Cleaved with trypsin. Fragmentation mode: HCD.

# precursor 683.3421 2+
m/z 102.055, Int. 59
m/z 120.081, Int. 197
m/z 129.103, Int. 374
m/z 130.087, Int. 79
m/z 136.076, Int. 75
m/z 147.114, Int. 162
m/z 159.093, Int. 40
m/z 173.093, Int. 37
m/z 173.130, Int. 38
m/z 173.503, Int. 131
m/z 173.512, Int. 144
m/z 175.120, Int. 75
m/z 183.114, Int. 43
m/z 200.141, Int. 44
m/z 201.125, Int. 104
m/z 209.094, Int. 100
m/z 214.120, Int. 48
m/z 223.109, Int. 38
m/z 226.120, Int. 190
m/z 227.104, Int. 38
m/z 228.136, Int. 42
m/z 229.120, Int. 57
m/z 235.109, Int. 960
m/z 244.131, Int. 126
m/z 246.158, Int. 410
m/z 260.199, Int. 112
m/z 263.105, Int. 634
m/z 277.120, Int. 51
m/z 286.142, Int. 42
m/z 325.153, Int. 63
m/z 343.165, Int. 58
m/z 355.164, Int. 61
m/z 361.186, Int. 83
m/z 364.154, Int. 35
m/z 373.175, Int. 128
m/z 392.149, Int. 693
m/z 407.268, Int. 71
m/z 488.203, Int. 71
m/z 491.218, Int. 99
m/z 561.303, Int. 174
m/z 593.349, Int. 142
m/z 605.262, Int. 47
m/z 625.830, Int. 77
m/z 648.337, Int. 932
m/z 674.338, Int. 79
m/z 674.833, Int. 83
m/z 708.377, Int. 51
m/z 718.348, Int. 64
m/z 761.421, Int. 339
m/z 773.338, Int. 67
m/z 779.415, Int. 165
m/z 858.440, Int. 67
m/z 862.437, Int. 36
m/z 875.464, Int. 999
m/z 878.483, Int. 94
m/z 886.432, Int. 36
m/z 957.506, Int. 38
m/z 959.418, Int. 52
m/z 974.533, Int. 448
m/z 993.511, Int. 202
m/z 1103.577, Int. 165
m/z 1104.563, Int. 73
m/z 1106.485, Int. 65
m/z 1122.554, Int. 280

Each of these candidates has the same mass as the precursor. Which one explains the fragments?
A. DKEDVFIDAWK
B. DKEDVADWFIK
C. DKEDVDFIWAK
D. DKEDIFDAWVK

Candidate B, DKEDVADWFIK. b and y ions matched: 9 for A, 16 for B, 9 for C and 8 for D.

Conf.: very strong
Explained peaks: immonium E at 102.055; immonium F at 120.081; y1-H2O at 129.103; y1-NH3 at 130.087; y1 at 147.114; immonium W at 159.093; b2-H2O at 226.120; b2-NH3 at 227.104; b2 at 244.131; y2 at 260.199; int. DVA at 286.142; b3-H2O at 355.164; b3 at 373.175; y3 at 407.268; b4 at 488.203; y4 at 593.349; y10++ at 625.830; parent-H2O++ at 674.338; parent-NH3++ at 674.833; y5 at 708.377; b7 at 773.338; y6 at 779.415; y7 at 878.483; b8 at 959.418; y8 at 993.511; b9 at 1106.485; y9 at 1122.554